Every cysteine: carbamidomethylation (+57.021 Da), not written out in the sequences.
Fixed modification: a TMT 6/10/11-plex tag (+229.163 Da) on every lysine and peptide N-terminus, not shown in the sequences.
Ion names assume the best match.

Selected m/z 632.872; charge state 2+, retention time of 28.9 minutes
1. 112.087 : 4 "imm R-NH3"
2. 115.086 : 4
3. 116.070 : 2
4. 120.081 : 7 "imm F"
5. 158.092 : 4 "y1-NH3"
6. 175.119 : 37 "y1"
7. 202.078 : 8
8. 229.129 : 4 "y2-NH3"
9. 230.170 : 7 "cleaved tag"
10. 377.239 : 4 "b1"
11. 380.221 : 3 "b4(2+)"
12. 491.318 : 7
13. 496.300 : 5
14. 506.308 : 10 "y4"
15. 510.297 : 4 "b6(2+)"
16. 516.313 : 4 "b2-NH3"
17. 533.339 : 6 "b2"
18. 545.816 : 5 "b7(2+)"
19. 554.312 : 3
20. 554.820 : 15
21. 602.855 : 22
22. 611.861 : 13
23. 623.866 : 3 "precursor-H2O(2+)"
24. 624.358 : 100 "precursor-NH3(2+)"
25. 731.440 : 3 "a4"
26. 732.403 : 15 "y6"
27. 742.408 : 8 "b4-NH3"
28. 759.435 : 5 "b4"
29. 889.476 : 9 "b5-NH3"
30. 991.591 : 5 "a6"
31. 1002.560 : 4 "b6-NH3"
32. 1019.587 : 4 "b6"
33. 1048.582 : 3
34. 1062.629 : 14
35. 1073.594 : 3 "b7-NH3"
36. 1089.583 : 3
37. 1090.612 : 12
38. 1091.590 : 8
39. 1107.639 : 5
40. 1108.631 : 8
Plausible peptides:
  FRPEFLAR (very strong, 98%)
PTMs: only the fixed ones
Formula: C57[13C]4H94N15[15N]O13
Theoretical neutral mass: 1263.7291 Da
Share of listed intensity explained: 66%
Stretches of unproven order: P3-E4, F5-L6

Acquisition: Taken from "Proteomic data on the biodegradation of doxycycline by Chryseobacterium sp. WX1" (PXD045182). Organism(s): Chryseobacterium sp. P567. Sample conditions: strain: WX1; material: cells; time: 24 h; medium: doxycycline degradation medium. The protease used was trypsin. These are HCD spectra acquired on Orbitrap Exploris 480.